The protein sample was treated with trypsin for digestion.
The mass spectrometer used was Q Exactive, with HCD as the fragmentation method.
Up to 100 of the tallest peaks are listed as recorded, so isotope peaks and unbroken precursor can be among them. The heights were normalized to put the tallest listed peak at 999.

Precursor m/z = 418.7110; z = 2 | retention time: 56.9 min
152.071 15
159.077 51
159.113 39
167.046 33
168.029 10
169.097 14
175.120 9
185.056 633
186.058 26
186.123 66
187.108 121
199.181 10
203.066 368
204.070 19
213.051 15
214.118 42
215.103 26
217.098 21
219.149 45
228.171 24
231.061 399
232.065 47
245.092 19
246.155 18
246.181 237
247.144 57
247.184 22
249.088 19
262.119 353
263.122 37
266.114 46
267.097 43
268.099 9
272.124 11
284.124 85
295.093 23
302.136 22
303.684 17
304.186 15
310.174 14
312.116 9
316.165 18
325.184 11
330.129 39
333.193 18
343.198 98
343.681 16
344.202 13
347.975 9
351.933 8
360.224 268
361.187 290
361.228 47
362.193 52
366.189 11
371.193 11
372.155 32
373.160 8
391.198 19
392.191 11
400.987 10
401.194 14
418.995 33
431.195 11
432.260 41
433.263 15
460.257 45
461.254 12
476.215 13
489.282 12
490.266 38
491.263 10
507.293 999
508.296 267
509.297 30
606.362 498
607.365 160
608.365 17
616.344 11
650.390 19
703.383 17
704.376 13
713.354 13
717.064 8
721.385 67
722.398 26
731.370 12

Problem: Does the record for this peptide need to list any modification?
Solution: None to report.

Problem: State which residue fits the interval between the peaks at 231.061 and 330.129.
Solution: The spacing comes out at 99.068. That corresponds to valine (V), residue mass 99.068.

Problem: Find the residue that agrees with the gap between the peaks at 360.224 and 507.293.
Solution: For a gap of 147.069, the match is phenylalanine (F), with residue mass 147.068.

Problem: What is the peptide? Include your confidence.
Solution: DDVFNVK [very strong, 99%]

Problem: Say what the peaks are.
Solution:
507.29: y(4)+
606.36: y(5)+
231.06: b(2)+
203.07: a(2)+
262.12: int(FN)
361.19: int(VFN)
360.22: y(3)+
508.30: y(4)+ isotope
246.18: y(2)+
607.37: y(5)+ isotope
187.11: int(DV-CO)
343.20: y(3)-NH3+
721.39: y(6)+
186.12: int(NV-CO)
247.14: int(VF)
362.19: int(VFN) isotope
232.07: b(2)+ isotope
361.23: y(3)+ isotope
460.26: int(VFNV)
219.15: int(VF-CO)
214.12: int(NV)
330.13: b(3)+
490.27: y(4)-NH3+
263.12: int(FN) isotope
509.30: y(4)+ 2nd isotope
215.10: int(DV)
228.17: y(2)-H2O+
247.18: y(2)+ isotope
302.14: a(3)+
204.07: a(2)+ isotope
703.38: y(6)-H2O+
608.37: y(5)+ 2nd isotope
303.68: y(5)++
213.05: b(2)-H2O+
476.22: int(DVFN)
344.20: y(3)-NH3+ isotope
489.28: y(4)-H2O+
312.12: b(3)-H2O+

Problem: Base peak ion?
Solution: The ion y(4)+ accounts for m/z 507.293: the last 4 residues (FNVK), charge 1+.

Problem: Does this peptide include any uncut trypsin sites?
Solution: The peptide contains none.

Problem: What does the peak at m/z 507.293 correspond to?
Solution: m/z 507.293: y(4)+, the last 4 residues (FNVK), charge 1+.